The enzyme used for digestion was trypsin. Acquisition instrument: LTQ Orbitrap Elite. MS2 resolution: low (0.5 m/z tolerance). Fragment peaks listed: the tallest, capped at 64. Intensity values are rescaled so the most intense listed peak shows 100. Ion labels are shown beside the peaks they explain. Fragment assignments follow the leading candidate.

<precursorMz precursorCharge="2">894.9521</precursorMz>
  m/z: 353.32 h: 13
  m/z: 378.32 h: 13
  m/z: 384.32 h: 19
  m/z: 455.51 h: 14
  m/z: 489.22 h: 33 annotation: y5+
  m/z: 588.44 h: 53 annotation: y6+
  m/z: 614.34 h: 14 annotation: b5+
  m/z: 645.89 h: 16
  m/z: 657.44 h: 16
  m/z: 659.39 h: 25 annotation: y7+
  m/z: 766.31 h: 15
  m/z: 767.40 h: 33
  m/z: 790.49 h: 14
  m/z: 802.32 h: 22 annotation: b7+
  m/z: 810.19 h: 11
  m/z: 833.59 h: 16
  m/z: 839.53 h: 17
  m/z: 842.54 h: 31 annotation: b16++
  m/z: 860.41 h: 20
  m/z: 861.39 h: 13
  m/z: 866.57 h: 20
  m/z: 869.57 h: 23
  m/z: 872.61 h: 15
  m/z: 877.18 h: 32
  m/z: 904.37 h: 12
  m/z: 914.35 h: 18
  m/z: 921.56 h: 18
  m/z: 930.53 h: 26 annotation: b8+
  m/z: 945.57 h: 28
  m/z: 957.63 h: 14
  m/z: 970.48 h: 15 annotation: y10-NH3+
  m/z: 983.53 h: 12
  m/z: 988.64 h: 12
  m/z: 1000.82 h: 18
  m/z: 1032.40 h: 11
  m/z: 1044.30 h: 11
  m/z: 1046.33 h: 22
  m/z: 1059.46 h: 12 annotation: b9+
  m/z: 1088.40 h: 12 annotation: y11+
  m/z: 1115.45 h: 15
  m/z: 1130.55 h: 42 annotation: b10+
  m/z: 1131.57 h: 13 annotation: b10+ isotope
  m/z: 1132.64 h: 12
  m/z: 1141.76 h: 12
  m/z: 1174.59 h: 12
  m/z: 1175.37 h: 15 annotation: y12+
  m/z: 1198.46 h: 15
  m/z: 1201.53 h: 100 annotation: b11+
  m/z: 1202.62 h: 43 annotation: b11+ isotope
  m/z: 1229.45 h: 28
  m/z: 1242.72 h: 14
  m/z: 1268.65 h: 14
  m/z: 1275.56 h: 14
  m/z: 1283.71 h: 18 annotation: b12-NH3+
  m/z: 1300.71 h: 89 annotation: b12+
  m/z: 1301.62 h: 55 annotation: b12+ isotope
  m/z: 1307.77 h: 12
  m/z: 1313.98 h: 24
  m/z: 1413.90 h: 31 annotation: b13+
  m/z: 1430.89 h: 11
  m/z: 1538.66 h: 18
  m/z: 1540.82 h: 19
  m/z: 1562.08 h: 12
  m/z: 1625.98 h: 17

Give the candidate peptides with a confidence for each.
{"NLKEESTQEAAVLNGVS": "confident, 99%"}

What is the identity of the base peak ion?
The peak at m/z 1201.53 is assigned to b11+, which represents the first 11 residues (NLKEESTQEAA), charge 1+.

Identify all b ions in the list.
b5, b7, b8, b9, b10, b11, b12, b13 and b16.

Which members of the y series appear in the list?
y5, y6, y7, y11 and y12.

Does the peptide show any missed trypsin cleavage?
1 missed: after K3.